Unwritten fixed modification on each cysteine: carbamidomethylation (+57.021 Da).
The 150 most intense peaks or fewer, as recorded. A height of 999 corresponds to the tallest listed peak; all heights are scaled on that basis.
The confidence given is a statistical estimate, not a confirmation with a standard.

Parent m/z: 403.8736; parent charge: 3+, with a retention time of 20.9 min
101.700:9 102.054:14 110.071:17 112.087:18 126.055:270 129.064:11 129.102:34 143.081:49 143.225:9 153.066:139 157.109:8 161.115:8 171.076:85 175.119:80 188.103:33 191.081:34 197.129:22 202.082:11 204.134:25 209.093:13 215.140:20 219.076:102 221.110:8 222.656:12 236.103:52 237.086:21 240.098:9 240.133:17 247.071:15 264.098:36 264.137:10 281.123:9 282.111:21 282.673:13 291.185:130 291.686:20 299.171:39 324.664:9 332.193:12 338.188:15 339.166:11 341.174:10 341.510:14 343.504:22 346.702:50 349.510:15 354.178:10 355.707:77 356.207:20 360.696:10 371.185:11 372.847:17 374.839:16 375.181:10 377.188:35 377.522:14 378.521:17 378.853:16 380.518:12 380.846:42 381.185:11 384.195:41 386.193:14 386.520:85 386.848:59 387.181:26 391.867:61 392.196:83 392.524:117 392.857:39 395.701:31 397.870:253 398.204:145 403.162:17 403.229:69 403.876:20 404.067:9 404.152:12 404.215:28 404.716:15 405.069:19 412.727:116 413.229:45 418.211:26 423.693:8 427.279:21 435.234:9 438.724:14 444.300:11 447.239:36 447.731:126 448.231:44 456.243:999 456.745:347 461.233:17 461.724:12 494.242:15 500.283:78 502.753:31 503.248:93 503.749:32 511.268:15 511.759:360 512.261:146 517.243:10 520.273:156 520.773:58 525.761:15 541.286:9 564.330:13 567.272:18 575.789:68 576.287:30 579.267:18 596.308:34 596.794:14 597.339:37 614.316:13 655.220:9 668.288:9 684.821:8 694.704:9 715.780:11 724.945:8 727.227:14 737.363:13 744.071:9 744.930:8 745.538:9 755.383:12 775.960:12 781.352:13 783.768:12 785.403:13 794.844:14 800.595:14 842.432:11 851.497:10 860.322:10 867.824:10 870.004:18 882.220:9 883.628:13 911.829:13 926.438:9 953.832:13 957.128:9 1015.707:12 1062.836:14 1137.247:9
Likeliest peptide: [Acetyl]-QQSNEHLRR
Match confidence: high, 99%
Mods: acetylation on the N-terminus | Elemental formula: C48H80N20O17 | Precursor mass error: -1.7 ppm | Bond coverage: 7 of 8 | Observed mass: 1208.599 Da | Order not fixed by the main ion series: L7-R8
Peak assignments: 175.12: y1+; 444.30: y3+; 222.66: y3++; 291.19: y4++; 355.71: y5++; 412.73: y6++; 456.24: y7++; 520.27: y8++; 171.08: b1+; 157.11: y1-H2O+; 427.28: y3-NH3+; 282.67: y4-NH3++; 346.70: y5-H2O++; 447.24: y7-H2O++; 447.73: y7-NH3++; 511.27: y8-H2O++; 511.76: y8-NH3++; 281.12: b2-H2O+; 282.11: b2-NH3+; 143.08: a1+; 397.87: prec-H2O+++; 403.88: prec+++; 202.08: int(SN); 102.05: imm E; 110.07: imm H; 112.09: imm R-NH3; 291.69: y4++ 13C; 356.21: y5++ 13C; 398.20: prec-H2O+++ 13C; 413.23: y6++ 13C; 448.23: y7-NH3++ 13C; 456.75: y7++ 13C; 512.26: y8-NH3++ 13C; 520.77: y8++ 13C

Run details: Sample: Homo sapiens. The protein sample was treated with trypsin for digestion. Frag. method: HCD.